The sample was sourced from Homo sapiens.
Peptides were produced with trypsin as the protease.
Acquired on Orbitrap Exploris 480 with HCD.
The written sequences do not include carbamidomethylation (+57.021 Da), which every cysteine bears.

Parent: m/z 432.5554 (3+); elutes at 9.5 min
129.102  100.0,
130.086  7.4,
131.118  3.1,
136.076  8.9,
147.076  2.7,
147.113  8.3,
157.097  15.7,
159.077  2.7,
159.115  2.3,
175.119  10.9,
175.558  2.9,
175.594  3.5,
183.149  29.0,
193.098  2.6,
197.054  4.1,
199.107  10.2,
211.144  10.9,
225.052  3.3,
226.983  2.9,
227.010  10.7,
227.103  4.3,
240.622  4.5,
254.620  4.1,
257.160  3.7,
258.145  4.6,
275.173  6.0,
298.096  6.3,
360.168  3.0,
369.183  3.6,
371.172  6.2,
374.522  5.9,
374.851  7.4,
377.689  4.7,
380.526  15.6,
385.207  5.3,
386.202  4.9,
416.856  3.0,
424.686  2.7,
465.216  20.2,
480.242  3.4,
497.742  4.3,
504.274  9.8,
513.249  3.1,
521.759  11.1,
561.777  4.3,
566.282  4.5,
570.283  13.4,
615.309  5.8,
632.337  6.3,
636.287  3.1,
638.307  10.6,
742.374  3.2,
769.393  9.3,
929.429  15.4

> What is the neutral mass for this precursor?
It comes to 1294.644 Da, via (m/z − 1.00728) × 3.

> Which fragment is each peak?
147.113 [y1 +K], 275.173 [y2 +Q], 504.274 [y4 +TQ], 632.337 [y5 +Q], 769.393 [y6 +H], 385.207 [y6(2+)], 929.429 [y7 +C], 465.216 [y7(2+)], 521.759 [y8(2+) +I], 570.283 [y9(2+) +P], 380.526 [y9(3+)], 157.097 [b2 +GV], 130.086 [y1-NH3], 257.160 [y2-H2O], 258.145 [y2-NH3], 386.202 [y3-NH3], 615.309 [y5-NH3], 513.249 [y8-NH3(2+)], 561.777 [y9-NH3(2+)], 566.282 [b10-H2O(2+)], 129.102 [a2], 183.149 [internal-PI-CO], 211.144 [internal-PI], 298.096 [internal-CH], 371.172 [internal-PIC]

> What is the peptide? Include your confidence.
#1 GVPICHQTQQK, 0.99